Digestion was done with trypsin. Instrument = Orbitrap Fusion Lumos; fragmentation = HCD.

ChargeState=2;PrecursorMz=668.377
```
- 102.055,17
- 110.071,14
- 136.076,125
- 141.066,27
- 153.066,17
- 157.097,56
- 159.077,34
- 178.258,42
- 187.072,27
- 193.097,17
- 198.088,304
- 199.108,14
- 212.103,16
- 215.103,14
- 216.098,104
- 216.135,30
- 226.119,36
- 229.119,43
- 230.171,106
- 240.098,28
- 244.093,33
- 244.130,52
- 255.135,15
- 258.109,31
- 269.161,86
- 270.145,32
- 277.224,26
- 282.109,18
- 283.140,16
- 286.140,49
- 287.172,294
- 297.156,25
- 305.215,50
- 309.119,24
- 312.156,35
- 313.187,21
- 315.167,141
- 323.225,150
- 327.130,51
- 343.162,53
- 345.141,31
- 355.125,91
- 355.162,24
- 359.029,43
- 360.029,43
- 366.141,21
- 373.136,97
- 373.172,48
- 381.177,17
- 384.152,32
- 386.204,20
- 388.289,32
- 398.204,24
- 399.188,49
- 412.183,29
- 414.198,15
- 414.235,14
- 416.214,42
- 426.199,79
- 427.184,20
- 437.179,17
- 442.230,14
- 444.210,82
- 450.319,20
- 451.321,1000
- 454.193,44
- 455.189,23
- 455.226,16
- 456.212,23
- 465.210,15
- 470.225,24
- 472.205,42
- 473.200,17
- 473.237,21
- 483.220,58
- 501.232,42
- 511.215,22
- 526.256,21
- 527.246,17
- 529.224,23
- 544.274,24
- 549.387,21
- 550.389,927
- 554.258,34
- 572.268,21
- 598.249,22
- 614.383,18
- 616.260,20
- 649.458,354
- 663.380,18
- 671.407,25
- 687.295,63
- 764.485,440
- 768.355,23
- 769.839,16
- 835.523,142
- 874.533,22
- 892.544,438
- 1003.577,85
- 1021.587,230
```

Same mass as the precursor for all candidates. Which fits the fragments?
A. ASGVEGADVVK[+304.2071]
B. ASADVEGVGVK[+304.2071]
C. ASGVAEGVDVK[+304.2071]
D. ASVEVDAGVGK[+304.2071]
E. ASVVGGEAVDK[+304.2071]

Best fit: A
Per candidate, the matched b and y ions number 14 for A, 6 for B, 9 for C, 2 for D and 3 for E.

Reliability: 99%
Interpreted peaks: [(102.055, "immonium E"), (141.066, "b2-18"), (157.097, "internal GV"), (159.077, "b2"), (187.072, "internal EG"), (198.088, "b3-18"), (215.103, "internal DV"), (216.098, "b3"), (226.119, "internal SGV-18"), (229.119, "internal VE"), (240.098, "internal EGA-18"), (244.093, "internal GAD"), (244.130, "internal SGV"), (258.109, "internal EGA"), (286.140, "internal GVE"), (287.172, "a4"), (297.156, "b4-18"), (305.215, "tag ion"), (315.167, "b4"), (343.162, "internal GVEG"), (373.136, "internal EGAD"), (373.172, "internal SGVE"), (416.214, "a5"), (426.199, "b5-18"), (444.210, "b5"), (451.321, "y1"), (473.237, "a6"), (483.220, "b6-18"), (501.232, "b6"), (544.274, "a7"), (550.389, "y2"), (554.258, "b7-18"), (572.268, "b7"), (649.458, "y3"), (687.295, "b8"), (764.485, "y4"), (768.355, "b9-18"), (835.523, "y5"), (874.533, "y6-18"), (892.544, "y6"), (1003.577, "y7-18"), (1021.587, "y7")]